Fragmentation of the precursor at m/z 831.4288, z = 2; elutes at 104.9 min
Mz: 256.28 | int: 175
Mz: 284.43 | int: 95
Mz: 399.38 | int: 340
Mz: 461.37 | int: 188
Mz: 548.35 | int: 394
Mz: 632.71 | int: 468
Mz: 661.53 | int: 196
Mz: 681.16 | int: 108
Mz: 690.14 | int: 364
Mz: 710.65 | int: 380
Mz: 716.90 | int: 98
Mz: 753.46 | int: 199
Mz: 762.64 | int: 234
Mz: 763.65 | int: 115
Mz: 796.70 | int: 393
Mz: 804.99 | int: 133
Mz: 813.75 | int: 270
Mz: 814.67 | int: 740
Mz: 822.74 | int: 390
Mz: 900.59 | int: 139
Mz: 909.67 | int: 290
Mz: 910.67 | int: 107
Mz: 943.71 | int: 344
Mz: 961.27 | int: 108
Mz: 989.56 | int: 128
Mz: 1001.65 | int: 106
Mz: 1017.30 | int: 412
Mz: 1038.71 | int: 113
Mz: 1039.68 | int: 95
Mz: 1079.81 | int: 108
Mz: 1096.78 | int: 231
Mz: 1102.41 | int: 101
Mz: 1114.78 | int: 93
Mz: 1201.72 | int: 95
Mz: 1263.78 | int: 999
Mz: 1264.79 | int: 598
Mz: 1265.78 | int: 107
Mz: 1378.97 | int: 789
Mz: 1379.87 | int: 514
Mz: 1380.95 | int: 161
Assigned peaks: y4 (461.37) | y5 (548.35) | y6 (661.53) | y7 (762.64) | y8 (909.67) | y9 (1038.71) | y11 (1263.78) | y11²⁺ (632.71) | y12 (1378.97) | y12²⁺ (690.14) | b2 (284.43) | b3 (399.38) | b6 (753.46) | b7 (900.59) | b8 (1001.65) | b9 (1114.78) | b10 (1201.72) | y12-H2O²⁺ (681.16) | b9-H2O (1096.78) | a2 (256.28) | p-H2O²⁺ (822.74) | y7 M+1 (763.65) | y8 M+1 (910.67) | y9 M+1 (1039.68) | y11 M+1 (1264.79) | y12 M+1 (1379.87)
Best hit: [Carbamidomethyl]-LLDPQEFTLSGTQR, moderate
Measured neutral mass: 1660.843 Da

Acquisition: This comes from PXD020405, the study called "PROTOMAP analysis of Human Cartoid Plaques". The sample analysed here came from Homo sapiens. Conditions of this sample: material: carotid atherosclerotic plaque tissue; clinical group: carotid atherosclerosis; method: SDS-PAGE in-gel tryptic digest, label-free LC-MS/MS; fraction: gel band 1. The enzyme used for digestion was trypsin. Peptide fragmentation: CID. Fragment tolerance: 0.5 m/z.